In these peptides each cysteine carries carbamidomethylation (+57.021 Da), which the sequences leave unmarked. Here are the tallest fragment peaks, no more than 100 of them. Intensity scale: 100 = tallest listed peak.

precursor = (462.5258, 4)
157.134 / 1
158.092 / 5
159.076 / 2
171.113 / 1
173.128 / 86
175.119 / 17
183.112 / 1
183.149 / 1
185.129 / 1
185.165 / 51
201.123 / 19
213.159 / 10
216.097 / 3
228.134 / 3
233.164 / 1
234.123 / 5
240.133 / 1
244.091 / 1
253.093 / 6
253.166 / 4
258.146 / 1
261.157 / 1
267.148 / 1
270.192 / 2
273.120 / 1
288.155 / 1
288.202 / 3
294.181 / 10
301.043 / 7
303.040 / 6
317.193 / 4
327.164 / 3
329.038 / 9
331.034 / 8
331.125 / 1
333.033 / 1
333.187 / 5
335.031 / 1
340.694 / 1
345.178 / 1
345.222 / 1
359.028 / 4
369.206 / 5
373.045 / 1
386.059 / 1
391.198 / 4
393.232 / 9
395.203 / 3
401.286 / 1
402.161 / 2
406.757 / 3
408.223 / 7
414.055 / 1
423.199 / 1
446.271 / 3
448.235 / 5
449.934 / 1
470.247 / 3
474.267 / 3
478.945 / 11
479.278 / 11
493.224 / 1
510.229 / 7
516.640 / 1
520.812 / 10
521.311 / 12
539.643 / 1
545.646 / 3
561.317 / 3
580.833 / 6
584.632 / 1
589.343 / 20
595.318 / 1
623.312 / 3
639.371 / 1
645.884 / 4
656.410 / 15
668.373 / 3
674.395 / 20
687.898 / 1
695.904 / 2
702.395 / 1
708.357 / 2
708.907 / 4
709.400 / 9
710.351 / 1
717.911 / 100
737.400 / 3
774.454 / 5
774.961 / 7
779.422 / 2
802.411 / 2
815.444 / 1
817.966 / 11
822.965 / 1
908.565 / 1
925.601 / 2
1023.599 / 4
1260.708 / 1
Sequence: VISISGIHDLRPLLGTR (99%)
Chemical formula: C82H143N25O23 | Precursor mass error: -2.6 ppm | Share of listed intensity explained: 75% | Bond coverage: 13 of 16 | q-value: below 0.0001 | Protein's organism: Ruegeria pomeroyi | Measured neutral mass: 1846.074 Da | Order not shown by the fragments: V1-I2, P12-L13, G15-T16
Matched peaks: y13²⁺ = 717.91; internal IS-CO = 173.13; a2 = 185.17; y10²⁺ = 589.34; y12²⁺ = 674.40; internal IS = 201.12; y1 = 175.12; y6 = 656.41; y9²⁺ 13C = 521.31; y13³⁺ 13C = 479.28; y15²⁺ = 817.97; y13³⁺ = 478.95; b2 = 213.16; y9²⁺ = 520.81; y10³⁺ = 393.23; y13-NH3²⁺ = 709.40; y14²⁺ 13C = 774.96; internal HD = 253.09; y10-NH3²⁺ = 580.83; y14²⁺ = 774.45; y1-NH3 = 158.09; y3 = 333.19; y9-NH3 = 1023.60; y11²⁺ = 645.88; y13-H2O²⁺ = 708.91; internal SGIH = 395.20; y4 = 446.27; y7²⁺ = 406.76; y15³⁺ = 545.65; internal GT = 159.08; internal LR = 270.19; y8 = 925.60; internal ISG-H2O = 240.13; internal IS-H2O = 183.11; y12³⁺ = 449.93; y14³⁺ = 516.64; y8-NH3 = 908.57; internal GIHD = 423.20; internal SIS = 288.16; internal ISG = 258.15; internal SISG = 345.18; internal GI = 171.11

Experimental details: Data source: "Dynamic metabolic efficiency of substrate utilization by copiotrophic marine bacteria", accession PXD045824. Species in the dataset: Alteromonas macleodii and Ruegeria pomeroyi DSS-3. The sample: strain: DSS-3; material: cells; medium: acetate. The sample was digested using trypsin. Acquired on Orbitrap Fusion.